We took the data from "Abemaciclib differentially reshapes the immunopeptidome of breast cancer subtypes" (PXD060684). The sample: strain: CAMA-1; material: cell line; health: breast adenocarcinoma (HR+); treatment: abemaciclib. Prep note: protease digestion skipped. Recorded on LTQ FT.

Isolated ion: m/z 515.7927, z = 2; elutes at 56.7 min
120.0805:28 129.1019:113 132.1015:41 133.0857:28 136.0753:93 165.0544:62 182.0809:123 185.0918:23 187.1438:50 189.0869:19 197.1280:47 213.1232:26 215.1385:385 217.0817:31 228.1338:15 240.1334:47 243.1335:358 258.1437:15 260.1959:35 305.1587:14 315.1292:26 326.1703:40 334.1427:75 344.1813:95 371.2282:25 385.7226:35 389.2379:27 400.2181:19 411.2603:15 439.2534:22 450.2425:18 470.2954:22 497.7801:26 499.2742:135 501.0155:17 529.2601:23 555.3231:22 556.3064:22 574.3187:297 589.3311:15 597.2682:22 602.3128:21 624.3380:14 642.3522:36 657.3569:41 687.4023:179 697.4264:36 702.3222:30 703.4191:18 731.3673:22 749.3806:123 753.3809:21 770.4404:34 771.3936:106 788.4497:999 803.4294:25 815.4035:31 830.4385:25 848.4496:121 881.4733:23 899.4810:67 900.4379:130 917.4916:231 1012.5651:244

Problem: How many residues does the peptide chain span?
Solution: Number of residues: 9.

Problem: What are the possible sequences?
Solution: LETLGQEKL
Conf.: 99%

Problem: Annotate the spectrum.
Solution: 132.1015 [y1], 215.1385 [a2], 240.1334 [internal-EK-H2O], 243.1335 [b2], 258.1437 [internal-EK], 260.1959 [y2], 315.1292 [internal-GQE], 326.1703 [b3-H2O], 344.1813 [b3], 371.2282 [y3-H2O], 385.7226 [y7-H2O++], 389.2379 [y3], 400.2181 [internal-TLGQ], 439.2534 [b4-H2O], 450.2425 [b8++], 556.3064 [y5-H2O], 574.3187 [y5], 624.3380 [b6-H2O], 687.4023 [y6], 753.3809 [b7-H2O], 770.4404 [y7-H2O], 771.3936 [b7], 788.4497 [y7], 881.4733 [b8-H2O], 899.4810 [b8], 917.4916 [y8]

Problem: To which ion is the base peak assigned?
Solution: mz=788.4497; ion=y7; description=the last 7 residues (TLGQEKL), charge 1+

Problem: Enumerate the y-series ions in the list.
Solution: y1, y2, y3, y5, y6, y7 and y8.

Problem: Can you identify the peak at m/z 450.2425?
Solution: It is b8++ at m/z 450.2425: the first 8 residues (LETLGQEK), charge 2+.